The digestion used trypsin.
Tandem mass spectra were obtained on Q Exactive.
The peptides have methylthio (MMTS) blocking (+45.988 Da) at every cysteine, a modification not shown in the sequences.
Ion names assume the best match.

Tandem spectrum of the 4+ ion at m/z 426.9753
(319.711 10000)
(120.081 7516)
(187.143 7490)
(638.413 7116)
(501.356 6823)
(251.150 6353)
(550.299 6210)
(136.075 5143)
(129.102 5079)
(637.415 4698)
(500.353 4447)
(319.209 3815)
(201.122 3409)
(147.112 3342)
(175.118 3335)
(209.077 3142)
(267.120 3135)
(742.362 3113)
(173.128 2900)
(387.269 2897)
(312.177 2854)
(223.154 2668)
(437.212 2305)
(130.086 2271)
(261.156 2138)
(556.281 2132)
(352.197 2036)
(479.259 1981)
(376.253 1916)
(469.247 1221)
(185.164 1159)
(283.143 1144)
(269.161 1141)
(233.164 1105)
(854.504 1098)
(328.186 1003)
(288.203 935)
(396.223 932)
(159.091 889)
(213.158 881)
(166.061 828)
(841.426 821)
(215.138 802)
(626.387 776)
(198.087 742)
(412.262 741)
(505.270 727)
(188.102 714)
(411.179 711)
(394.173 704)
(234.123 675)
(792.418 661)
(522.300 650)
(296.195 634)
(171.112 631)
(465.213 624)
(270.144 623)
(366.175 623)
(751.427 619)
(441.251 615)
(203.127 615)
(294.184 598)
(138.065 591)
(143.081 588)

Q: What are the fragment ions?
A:
* 147.112 = y1 +K
* 261.156 = y2 +N
* 469.247 = y4 +HA
* 556.281 = y5 +S
* 742.362 = y6 +W
* 841.426 = y7 +V
* 251.150 = b2 +LH
* 479.259 = b4 +ID
* 550.299 = b5 +A
* 129.102 = y1-18
* 130.086 = y1-17
* 223.154 = a2
* 522.300 = a5
* 366.175 = int. HID
* 411.179 = int. WSH
* 437.212 = int. HIDA
* 159.091 = W immonium

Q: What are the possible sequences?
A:
1. LHIDAVNTVWSHANK 0.99

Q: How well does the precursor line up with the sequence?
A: That is an error of -1.3 ppm, since the calculated m/z is 426.9759.